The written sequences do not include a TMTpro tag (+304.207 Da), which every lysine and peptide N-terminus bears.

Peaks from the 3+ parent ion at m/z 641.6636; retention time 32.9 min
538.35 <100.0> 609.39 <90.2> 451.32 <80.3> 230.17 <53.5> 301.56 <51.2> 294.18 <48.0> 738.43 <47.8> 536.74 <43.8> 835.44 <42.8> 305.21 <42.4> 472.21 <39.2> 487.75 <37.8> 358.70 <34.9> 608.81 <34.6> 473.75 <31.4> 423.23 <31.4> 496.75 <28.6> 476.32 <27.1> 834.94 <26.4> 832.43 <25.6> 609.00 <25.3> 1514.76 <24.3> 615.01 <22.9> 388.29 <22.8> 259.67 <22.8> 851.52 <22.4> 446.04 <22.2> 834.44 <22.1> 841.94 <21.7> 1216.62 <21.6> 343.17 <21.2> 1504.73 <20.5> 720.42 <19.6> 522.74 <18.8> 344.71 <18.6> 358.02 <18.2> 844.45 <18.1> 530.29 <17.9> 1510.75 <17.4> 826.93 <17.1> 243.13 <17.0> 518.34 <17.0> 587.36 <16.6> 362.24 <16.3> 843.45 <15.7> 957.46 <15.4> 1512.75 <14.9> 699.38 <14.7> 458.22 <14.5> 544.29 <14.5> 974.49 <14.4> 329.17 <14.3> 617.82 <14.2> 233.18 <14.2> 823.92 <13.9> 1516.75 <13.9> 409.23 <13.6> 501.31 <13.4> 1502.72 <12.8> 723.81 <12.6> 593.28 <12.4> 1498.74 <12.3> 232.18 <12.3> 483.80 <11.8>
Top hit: GRS[Phospho]EEELEASK
Probability correct: 99%
Competing matches: none
Modifications: phosphorylation on S3
Chemical formula: C65[13C]14H134N17[15N]4O31P
Theoretical neutral mass: 1921.9643 Da
Intensity explained: 53%
Source protein: [F-actin]-monooxygenase MICAL3 (Mical3, Q8CJ19)
Taxon: Mus musculus
Observed mass: 1921.969 Da
Ions assigned:
538.35 <100.0> [y2] 609.39 <90.2> [y3] 451.32 <80.3> [y1] 230.17 <53.5> [none] 301.56 <51.2> [none] 294.18 <48.0> [b3-H3PO4++] 738.43 <47.8> [y4] 536.74 <43.8> [b6++] 835.44 <42.8> [none] 305.21 <42.4> [whole tag] 472.21 <39.2> [b5++] 487.75 <37.8> [b6-H3PO4++] 358.70 <34.9> [b4-H3PO4++] 608.81 <34.6> [b8-H3PO4++] 473.75 <31.4> [none] 423.23 <31.4> [b5-H3PO4++] 496.75 <28.6> [none] 476.32 <27.1> [none] 834.94 <26.4> [none] 832.43 <25.6> [none] 609.00 <25.3> [prec-H3PO4+++] 1514.76 <24.3> [none] 615.01 <22.9> [none] 388.29 <22.8> [none] 259.67 <22.8> [b2++] 851.52 <22.4> [y5] 446.04 <22.2> [none] 834.44 <22.1> [none] 841.94 <21.7> [none] 1216.62 <21.6> [b8-H3PO4] 343.17 <21.2> [b3++] 1504.73 <20.5> [none] 720.42 <19.6> [y4-H2O] 522.74 <18.8> [none] 344.71 <18.6> [none] 358.02 <18.2> [none] 844.45 <18.1> [none] 530.29 <17.9> [none] 1510.75 <17.4> [none] 826.93 <17.1> [none] 243.13 <17.0> [int. EL] 518.34 <17.0> [b2] 587.36 <16.6> [b3-H3PO4] 362.24 <16.3> [b1] 843.45 <15.7> [none] 957.46 <15.4> [none] 1512.75 <14.9> [none] 699.38 <14.7> [none] 458.22 <14.5> [none] 544.29 <14.5> [b7-H3PO4++] 974.49 <14.4> [b6-H3PO4] 329.17 <14.3> [none] 617.82 <14.2> [none] 233.18 <14.2> [none] 823.92 <13.9> [none] 1516.75 <13.9> [none] 409.23 <13.6> [none] 501.31 <13.4> [b2-NH3] 1502.72 <12.8> [none] 723.81 <12.6> [none] 593.28 <12.4> [b7++] 1498.74 <12.3> [none] 232.18 <12.3> [none] 483.80 <11.8> [none]

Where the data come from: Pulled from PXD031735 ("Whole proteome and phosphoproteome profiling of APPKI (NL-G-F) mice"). Sample from Mus musculus. The sample: material: brain. Digestion of the proteins employed trypsin. Acquisition details: instrument Q Exactive HF, fragmentation HCD.